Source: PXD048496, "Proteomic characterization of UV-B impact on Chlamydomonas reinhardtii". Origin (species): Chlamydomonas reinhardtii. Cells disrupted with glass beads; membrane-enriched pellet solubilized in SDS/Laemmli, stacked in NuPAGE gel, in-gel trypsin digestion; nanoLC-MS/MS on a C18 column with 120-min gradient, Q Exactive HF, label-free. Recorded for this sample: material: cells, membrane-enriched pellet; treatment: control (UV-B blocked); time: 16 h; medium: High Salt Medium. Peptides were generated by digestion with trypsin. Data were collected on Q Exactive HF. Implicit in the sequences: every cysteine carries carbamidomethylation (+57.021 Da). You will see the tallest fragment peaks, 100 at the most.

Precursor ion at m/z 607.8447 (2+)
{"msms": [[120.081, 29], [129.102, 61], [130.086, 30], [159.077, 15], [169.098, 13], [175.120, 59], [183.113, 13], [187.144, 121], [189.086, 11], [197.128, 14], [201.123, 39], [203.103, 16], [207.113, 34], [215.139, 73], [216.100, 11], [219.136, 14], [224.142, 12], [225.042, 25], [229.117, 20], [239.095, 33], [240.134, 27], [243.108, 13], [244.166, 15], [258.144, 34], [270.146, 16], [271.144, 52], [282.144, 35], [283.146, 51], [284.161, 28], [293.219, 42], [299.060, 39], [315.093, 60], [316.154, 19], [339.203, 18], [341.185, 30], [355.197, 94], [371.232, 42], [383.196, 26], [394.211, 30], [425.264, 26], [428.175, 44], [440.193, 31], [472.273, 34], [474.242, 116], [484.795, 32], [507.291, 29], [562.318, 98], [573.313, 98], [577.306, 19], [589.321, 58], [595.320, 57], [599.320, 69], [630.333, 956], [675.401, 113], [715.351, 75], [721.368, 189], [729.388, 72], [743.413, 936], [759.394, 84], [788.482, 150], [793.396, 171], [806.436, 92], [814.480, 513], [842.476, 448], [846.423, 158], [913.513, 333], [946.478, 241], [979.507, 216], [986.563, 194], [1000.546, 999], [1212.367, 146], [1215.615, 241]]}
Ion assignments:
175.12: y1
474.24: y4
573.31: y5
630.33: y6
743.41: y7
842.48: y8
913.51: y9
1000.55: y10
215.14: b2
472.27: b5
197.13: b2-H2O
284.16: b3-H2O
355.20: b4-H2O
187.14: a2
159.08: int(SA)
183.11: int(LS-H2O)
201.12: int(LS)
240.13: int(SAV-H2O)
258.14: int(SAV)
Peptide call: TLSAVLGVANNR (confidence 99%)
Modified residues: none | Formula: C51H91N17O17 | Theoretical neutral mass: 1213.6779 Da | Intensity explained: 53% | Bonds covered: 8 of 11 | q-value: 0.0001 | Organism: Chlamydomonas reinhardtii | Order not fixed by the main ion series: T1-L2, A9-N11